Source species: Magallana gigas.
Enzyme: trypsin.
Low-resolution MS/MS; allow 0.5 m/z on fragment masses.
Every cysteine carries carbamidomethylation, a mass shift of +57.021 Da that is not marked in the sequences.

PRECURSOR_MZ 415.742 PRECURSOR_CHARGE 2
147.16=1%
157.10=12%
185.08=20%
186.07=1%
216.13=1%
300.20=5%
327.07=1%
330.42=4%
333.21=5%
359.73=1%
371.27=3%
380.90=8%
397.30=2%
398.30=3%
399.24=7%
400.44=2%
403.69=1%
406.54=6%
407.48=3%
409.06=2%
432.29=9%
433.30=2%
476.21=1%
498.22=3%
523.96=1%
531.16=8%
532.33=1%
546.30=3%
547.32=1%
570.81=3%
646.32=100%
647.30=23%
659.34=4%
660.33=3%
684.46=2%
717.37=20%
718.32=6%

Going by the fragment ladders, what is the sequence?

The precursor appears at m/z 415.742 with charge 2+; its neutral mass is 829.469 Da.

y series from the C-terminal end, starting value H2O + H+ (19.018):
y2 333.21: +314.19 = perhaps K/Q + W (order unknown)
y3 432.29: +99.08 = V
y4 531.16: +98.87 = V
y5 646.32: +115.16 = D
y6 717.37: +71.05 = A
Step from the last y ion to MH+: 113.11 = L/I

b series read N-terminus first; origin at a proton (1.007):
b2 185.08: +184.07 = perhaps A + L/I, or P + S (order unknown)
b3 300.20: +115.12 = D
b4 399.24: +99.04 = V
b5 498.22: +98.98 = V
b6 684.46: +186.24 = W
Gap between the last b ion and the whole peptide (MH+, less water): 128.01 = K/Q

The peptide assignment is LADVVWK, for which the calculated mass is 829.470 Da. Telling L from I or K from Q takes more than these masses.

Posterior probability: 99%
Interpreted peaks:
y5	646.32
y5 isotope	647.30
b2	185.08
y6	717.37
a2	157.10
y3	432.29
y4	531.16
b4	399.24
y6 isotope	718.32
b3	300.20
y2	333.21
a4	371.27
b5	498.22
b4 isotope	400.44
b6	684.46
y3 isotope	433.30
y4 isotope	532.33